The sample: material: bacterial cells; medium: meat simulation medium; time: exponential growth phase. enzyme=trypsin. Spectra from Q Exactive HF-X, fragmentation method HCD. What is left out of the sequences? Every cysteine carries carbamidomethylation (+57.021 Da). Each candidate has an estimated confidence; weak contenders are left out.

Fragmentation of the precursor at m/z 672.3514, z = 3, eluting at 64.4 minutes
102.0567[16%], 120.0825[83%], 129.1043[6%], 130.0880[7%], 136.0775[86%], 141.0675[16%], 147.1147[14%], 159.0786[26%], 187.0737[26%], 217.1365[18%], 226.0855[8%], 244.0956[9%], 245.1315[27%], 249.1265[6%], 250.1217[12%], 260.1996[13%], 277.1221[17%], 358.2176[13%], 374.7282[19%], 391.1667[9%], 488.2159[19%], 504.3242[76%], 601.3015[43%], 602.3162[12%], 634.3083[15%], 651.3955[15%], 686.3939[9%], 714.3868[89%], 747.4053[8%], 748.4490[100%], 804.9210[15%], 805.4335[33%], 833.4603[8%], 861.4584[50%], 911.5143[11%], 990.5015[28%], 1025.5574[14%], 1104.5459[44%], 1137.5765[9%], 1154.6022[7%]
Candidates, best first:
  DRTDLLFENYPFPFLK - 90%
Calculated mass: 2014.0200 Da | Error: +6.1 ppm | Share of listed intensity explained: 86% | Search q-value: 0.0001 | Protein: Cellulose biosynthesis cyclic di-GMP-binding regulatory protein BcsB (RAK27_11115, A0AAW9K010) | Location: 456-471 | Measured neutral mass: 2014.032 Da | Residues the ladder does not order: D1-D4, P13-F14
Assignments: {"y1": 147.11, "y2": 260.20, "y4": 504.32, "y5": 651.40, "y6": 748.45, "y6 2+": 374.73, "y7": 911.51, "y8": 1025.56, "y9": 1154.60, "b4": 488.22, "b5": 601.30, "b6": 714.39, "b7": 861.46, "b8": 990.50, "b9": 1104.55, "b10 2+": 634.31, "y1-H2O": 129.10, "y1-NH3": 130.09, "y9-NH3": 1137.58, "a6": 686.39, "a7": 833.46, "internal-PF-CO": 217.14, "internal-EN-H2O": 226.09, "internal-EN": 244.10, "internal-PF": 245.13, "internal-FE-CO": 249.13, "internal-FE": 277.12, "internal-PFL": 358.22, "internal-FEN": 391.17, "immonium E": 102.06, "immonium F": 120.08, "immonium Y": 136.08}